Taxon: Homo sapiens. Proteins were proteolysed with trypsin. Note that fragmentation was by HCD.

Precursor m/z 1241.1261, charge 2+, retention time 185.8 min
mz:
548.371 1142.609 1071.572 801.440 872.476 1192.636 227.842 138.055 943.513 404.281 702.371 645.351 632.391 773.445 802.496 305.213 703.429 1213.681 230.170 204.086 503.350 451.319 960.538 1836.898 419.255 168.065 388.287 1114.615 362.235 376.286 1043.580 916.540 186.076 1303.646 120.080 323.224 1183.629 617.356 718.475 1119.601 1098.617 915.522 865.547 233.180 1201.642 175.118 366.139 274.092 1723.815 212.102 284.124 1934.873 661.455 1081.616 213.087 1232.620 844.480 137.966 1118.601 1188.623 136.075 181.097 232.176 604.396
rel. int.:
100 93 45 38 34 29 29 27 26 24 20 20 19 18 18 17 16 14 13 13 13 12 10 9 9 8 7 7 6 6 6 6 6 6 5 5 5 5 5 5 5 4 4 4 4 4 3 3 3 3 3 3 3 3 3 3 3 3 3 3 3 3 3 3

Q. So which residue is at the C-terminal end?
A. K, lysine.

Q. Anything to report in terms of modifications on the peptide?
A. The answer is yes: a TMTpro tag on the N-terminus, phosphorylation on S9 and a TMTpro tag on K17.

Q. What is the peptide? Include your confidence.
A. [+304.2071]-VVEAVNSDS[+79.9663]DSEFGIPK[+304.2071]
Confidence: strong, 85%
Not ruled out: [+304.2071]-VVEAVNS[+79.9663]DSDSEFGIPK[+304.2071] (very weak, 10%)
Localization is not certain.

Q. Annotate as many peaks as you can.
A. imm F = 120.080 | intact tag = 305.213 | a1 = 376.286 | b1 = 404.281 | y1 = 451.319 | b2 = 503.350 | y2 = 548.371 | a3 = 604.396 | b3 = 632.391 | y3 = 661.455 | b4 = 703.429 | y4 = 718.475 | b5 = 802.496 | y5 = 865.547 | b6 = 916.540 | y7 = 1081.616 | b8 = 1118.601

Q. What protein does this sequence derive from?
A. DNA topoisomerase 2-beta (TOP2B, Q02880), residues 1516 to 1532.